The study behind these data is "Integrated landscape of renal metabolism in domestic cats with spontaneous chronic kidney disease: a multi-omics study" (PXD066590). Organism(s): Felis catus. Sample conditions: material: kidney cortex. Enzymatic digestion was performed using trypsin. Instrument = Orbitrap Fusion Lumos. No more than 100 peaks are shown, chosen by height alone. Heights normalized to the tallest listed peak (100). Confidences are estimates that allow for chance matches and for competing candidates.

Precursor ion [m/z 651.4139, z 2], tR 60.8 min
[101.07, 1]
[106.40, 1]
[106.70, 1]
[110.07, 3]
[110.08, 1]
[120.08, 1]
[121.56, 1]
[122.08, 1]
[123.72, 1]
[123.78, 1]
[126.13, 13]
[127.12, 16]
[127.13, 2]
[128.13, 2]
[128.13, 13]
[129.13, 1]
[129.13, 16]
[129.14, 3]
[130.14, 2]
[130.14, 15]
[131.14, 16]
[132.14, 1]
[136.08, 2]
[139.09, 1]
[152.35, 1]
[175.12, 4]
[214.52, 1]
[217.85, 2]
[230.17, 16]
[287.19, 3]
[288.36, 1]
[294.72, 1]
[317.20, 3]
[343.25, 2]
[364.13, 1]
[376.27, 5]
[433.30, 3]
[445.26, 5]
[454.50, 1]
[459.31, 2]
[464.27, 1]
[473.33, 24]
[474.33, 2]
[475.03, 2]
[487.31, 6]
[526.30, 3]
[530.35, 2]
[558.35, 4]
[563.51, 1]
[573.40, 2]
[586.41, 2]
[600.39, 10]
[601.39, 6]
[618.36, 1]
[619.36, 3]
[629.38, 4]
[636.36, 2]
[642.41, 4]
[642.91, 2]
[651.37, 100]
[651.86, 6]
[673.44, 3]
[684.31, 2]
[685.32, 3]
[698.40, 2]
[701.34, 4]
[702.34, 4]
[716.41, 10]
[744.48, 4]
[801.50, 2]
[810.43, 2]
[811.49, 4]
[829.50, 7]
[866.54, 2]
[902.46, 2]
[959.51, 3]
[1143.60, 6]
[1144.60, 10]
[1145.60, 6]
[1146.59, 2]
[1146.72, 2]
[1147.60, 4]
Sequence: [TMT6plex]-SQLASIPK[TMT6plex], almost certain
Modified residues: a TMT 6/10/11-plex tag on the N-terminus and a TMT 6/10/11-plex tag on K8
Molecular formula: C53[13C]8H106N12[15N]2O16
Matched intensity: 47%
Cleavages seen: 7 of 7
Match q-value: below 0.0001
Organism: Felis catus
Residues the ladder does not order: none
Fragment matches: 101.07: immonium Q, 126.13: tag reporter, 127.12: tag reporter, 127.13: tag reporter, 128.13: tag reporter, 128.13: tag reporter, 129.13: tag reporter, 129.13: tag reporter, 129.14: tag reporter, 130.14: tag reporter, 130.14: tag reporter, 131.14: tag reporter, 132.14: tag reporter isotope, 230.17: cleaved tag, 317.20: b1, 376.27: y1, 445.26: b2, 473.33: y2, 474.33: y2 isotope, 530.35: a3, 558.35: b3, 586.41: y3, 629.38: b4, 642.41: precursor-H2O++, 642.91: precursor-H2O++ isotope, 673.44: y4, 698.40: b5-H2O, 716.41: b5, 744.48: y5, 801.50: a6, 811.49: b6-H2O, 829.50: b6